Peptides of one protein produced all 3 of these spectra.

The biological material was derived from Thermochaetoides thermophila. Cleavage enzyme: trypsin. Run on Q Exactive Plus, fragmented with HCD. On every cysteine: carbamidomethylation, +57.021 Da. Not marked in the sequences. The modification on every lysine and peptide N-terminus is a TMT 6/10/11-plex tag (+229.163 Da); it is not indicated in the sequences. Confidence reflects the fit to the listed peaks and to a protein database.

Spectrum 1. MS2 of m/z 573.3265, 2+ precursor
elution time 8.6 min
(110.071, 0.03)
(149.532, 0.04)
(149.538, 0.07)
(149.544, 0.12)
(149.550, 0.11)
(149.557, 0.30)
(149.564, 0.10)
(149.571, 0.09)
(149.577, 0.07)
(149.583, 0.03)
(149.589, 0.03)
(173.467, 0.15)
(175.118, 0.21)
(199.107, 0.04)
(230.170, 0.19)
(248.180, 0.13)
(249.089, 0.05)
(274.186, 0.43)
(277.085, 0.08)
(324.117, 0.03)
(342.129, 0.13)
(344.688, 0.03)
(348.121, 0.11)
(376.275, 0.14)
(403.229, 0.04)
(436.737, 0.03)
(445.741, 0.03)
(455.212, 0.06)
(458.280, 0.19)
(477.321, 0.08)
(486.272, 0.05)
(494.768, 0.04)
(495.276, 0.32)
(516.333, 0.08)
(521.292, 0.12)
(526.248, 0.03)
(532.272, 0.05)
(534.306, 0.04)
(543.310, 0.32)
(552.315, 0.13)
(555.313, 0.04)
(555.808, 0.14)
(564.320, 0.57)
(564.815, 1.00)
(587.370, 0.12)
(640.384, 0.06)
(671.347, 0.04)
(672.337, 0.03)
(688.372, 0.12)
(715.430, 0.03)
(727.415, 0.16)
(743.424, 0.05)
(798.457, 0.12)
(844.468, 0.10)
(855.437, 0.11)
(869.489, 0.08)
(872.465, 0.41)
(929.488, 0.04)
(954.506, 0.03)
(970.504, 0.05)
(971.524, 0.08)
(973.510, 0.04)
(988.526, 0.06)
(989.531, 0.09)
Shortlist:
1) IDREEVR [0.95]
Fragment ions: y1 = 175.118; cleaved tag = 230.170; y2 = 274.186; y5^2 = 344.688; y3 = 403.229; b5^2 = 436.737; b2 = 458.280; b6^2 = 486.272; y4 = 532.272; p-H2O^2 = 564.320; p-NH3^2 = 564.815; y5-NH3 = 671.347; y5 = 688.372; a4 = 715.430; b4 = 743.424; a5 = 844.468; b5-NH3 = 855.437; b5 = 872.465; b6-NH3 = 954.506

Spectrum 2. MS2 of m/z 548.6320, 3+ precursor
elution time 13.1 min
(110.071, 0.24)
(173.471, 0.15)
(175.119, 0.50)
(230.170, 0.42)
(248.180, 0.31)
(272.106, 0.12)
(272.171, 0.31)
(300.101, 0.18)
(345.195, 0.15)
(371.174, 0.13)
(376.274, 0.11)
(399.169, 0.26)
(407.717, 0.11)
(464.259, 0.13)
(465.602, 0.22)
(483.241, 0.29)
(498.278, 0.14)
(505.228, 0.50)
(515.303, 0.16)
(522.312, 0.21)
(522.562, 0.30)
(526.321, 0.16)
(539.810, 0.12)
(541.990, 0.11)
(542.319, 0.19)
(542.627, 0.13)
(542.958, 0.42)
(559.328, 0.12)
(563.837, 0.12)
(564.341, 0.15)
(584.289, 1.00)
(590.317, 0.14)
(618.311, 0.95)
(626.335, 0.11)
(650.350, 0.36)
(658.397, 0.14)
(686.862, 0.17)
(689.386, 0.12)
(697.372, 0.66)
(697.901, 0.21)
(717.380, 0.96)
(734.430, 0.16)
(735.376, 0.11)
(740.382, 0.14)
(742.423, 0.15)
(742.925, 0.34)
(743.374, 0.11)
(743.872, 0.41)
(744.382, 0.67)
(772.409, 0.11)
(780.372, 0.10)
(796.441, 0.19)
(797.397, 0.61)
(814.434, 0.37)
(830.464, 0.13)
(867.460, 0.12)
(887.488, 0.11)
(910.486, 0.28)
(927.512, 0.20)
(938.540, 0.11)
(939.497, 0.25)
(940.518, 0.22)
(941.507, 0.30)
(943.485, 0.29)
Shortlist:
1) DCLVIGNQSRPR [0.99]
Fragment ions: y1 = 175.119; cleaved tag = 230.170; y2 = 272.171; b1 = 345.195; y7^2 = 407.717; y8^2 = 464.259; y4-NH3 = 498.278; b2 = 505.228; y4 = 515.303; p-H2O^3 = 542.627; p-NH3^3 = 542.958; a3 = 590.317; b3 = 618.311; y5-NH3 = 626.335; y11^2 = 650.350; b10^2 = 686.862; a4 = 689.386; b4 = 717.380; y6-NH3 = 740.382; y7-NH3 = 797.397; y7 = 814.434; b5 = 830.464; b6 = 887.488; y8-NH3 = 910.486; y8 = 927.512

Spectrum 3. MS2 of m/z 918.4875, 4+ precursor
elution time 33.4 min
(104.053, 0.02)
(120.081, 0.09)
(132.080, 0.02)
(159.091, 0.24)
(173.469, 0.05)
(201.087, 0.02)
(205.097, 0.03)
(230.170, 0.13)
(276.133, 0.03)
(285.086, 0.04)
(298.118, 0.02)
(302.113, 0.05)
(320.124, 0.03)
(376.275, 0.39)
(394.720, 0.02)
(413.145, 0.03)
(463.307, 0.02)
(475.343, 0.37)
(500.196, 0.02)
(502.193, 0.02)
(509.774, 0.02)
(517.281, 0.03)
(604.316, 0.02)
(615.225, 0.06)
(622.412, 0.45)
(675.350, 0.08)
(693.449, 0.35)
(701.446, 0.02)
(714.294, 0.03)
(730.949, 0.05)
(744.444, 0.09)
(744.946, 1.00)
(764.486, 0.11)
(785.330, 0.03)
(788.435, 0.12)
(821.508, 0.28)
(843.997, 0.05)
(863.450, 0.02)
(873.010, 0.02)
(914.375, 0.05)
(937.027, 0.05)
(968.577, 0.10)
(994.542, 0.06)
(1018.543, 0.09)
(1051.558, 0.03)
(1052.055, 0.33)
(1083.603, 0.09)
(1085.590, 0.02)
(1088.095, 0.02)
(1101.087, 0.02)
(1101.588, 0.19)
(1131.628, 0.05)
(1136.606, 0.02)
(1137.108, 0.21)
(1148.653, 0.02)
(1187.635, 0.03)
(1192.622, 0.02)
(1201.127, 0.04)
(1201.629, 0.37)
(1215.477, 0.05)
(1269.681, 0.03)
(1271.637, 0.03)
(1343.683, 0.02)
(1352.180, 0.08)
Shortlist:
1) GTESALMVIKPTGEDDVAEWDFGAAFVK [0.99]
Fragment ions: imm. M = 104.053; imm. F = 120.081; imm. W = 159.091; AE internal = 201.087; FG internal = 205.097; cleaved tag = 230.170; FGA internal = 276.133; WD internal = 302.113; DFG internal = 320.124; y1 = 376.275; y2 = 475.343; PTGED internal = 500.196; AEWD internal = 502.193; b3 = 517.281; b4 = 604.316; PTGEDD internal = 615.225; y3 = 622.412; b5 = 675.350; y4 = 693.449; b10^2 = 744.946; y5 = 764.486; b6 = 788.435; y6 = 821.508; b12^2 = 843.997; b14^2 = 937.027; y7 = 968.577; b15^2 = 994.542; b8 = 1018.543; b16^2 = 1052.055; y8 = 1083.603; b17^2 = 1101.588; b9 = 1131.628; b18^2 = 1137.108; b19-H2O^2 = 1192.622; b19^2 = 1201.629; y9 = 1269.681; b21^2 = 1352.180

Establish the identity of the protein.
Putative oxysterol binding protein (CTHT_0051110, G0SDA8, Chaetomium thermophilum).